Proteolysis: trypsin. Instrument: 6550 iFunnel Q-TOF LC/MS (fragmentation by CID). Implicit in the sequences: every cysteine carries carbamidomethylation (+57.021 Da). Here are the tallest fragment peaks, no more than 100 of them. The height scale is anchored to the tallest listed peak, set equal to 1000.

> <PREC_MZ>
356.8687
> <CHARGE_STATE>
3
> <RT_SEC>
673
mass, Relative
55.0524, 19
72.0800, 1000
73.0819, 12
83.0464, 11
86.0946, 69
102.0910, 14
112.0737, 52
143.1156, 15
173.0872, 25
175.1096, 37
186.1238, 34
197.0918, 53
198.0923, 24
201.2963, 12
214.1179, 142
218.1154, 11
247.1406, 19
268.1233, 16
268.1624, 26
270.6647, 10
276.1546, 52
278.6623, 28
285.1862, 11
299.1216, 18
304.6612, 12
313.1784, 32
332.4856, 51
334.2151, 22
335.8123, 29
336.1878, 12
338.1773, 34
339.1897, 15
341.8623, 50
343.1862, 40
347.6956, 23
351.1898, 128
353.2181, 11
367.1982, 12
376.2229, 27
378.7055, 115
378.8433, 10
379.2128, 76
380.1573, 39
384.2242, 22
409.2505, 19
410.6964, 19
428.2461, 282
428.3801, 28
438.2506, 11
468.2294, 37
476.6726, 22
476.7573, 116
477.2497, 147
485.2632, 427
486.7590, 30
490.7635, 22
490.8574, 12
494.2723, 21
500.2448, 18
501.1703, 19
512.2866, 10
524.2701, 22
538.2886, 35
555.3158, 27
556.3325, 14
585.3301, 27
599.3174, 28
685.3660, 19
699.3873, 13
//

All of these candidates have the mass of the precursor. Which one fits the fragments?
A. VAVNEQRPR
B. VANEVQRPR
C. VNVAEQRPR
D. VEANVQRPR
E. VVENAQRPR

Pick C, VNVAEQRPR. Matched b and y ions by option: 5 for A, 2 for B, 8 for C, 2 for D and 2 for E.

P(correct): 98%
Ion assignments: 72.0800 = V immonium | 73.0819 = V immonium 13C | 186.1238 = a2+ | 197.0918 = b2-NH3+ | 214.1179 = b2+ | 343.1862 = y5++ | 351.1898 = prec-NH3+++ | 367.1982 = b4-NH3+ | 378.7055 = y6++ | 384.2242 = b4+ | 428.2461 = y7++ | 476.7573 = y8-NH3++ | 485.2632 = y8++ | 556.3325 = y4+ | 685.3660 = y5+